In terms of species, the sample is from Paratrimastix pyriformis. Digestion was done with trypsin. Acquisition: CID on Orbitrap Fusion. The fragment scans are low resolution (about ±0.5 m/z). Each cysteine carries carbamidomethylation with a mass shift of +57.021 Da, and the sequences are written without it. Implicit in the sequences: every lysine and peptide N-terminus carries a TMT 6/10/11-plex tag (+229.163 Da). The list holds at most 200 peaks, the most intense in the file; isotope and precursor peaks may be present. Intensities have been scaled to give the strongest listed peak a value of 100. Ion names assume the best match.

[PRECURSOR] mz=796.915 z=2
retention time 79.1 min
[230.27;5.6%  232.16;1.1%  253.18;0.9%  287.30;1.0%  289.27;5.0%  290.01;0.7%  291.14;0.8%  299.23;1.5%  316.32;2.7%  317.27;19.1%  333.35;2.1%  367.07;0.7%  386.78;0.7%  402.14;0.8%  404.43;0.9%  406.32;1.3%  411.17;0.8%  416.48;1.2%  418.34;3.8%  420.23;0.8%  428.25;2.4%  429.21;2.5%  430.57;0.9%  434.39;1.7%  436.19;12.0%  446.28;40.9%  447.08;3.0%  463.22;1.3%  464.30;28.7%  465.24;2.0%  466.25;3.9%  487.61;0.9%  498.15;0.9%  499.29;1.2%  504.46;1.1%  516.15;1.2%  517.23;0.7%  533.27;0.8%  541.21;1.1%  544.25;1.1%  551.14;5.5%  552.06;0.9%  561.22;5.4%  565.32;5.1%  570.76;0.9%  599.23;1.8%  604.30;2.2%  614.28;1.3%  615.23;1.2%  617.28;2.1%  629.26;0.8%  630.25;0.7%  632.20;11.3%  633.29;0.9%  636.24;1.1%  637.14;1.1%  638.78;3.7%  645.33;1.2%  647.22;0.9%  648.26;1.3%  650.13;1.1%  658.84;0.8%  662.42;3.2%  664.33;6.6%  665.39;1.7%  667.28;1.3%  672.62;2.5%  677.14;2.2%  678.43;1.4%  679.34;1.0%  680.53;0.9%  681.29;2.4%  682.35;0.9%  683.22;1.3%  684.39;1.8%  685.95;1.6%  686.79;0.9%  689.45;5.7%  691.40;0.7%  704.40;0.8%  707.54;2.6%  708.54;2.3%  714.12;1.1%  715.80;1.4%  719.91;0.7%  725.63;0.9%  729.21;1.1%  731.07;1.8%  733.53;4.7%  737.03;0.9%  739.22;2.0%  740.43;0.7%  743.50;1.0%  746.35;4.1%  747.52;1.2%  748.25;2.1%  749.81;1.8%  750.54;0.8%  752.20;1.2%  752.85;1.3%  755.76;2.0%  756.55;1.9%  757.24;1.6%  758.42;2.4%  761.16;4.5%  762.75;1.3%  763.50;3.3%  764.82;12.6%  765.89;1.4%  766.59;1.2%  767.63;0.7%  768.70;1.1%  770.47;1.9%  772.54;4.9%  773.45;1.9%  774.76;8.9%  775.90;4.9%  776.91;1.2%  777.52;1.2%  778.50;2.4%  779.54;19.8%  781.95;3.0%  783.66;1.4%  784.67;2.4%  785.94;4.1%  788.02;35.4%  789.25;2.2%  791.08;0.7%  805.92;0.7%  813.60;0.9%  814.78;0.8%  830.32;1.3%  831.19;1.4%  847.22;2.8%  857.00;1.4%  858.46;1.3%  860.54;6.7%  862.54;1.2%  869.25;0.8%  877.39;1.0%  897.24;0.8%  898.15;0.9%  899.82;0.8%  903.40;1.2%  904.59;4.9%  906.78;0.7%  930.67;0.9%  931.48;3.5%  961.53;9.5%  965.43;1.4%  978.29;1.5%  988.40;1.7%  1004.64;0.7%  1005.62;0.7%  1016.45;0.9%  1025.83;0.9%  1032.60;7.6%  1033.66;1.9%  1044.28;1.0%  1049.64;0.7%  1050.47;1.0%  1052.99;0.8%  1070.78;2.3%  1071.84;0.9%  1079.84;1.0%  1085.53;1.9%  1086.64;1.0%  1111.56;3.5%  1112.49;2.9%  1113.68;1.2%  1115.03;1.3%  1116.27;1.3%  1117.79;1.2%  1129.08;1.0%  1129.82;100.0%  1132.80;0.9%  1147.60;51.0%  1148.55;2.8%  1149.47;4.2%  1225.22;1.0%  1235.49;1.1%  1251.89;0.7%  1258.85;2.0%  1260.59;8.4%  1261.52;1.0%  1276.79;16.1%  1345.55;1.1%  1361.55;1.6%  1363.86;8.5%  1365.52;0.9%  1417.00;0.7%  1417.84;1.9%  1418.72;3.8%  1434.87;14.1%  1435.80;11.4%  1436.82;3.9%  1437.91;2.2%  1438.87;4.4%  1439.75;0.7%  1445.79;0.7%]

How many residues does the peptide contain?
Residue count: 14.

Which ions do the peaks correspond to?
1129.82 y12; 1147.60 b10; 446.28 y4; 788.02 precursor-H2O 2+; 464.30 b2; 317.27 b1; 1276.79 y13; 436.19 a2; 961.53 y10; 1260.59 b11; 860.54 b7; 689.45 b5; 565.32 y12 2+; 289.27 a1; 904.59 y9; 733.53 y7; 746.35 b6; 1418.72 b13; 931.48 b8; 1111.56 y12-H2O; 662.42 y6; 1148.55 b10 isotope; 429.21 y4-NH3; 428.25 y4-H2O; 333.35 y3; 465.24 b2 isotope; 747.52 b6 isotope; 1261.52 b11 isotope

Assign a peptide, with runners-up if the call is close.
SFPAGGNATDITGR (99%)

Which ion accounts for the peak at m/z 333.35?
That's y3 at m/z 333.35, in other words the last 3 residues (TGR), charge 1+.

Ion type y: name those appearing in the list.
y3, y4, y6, y7, y9, y10, y12 and y13.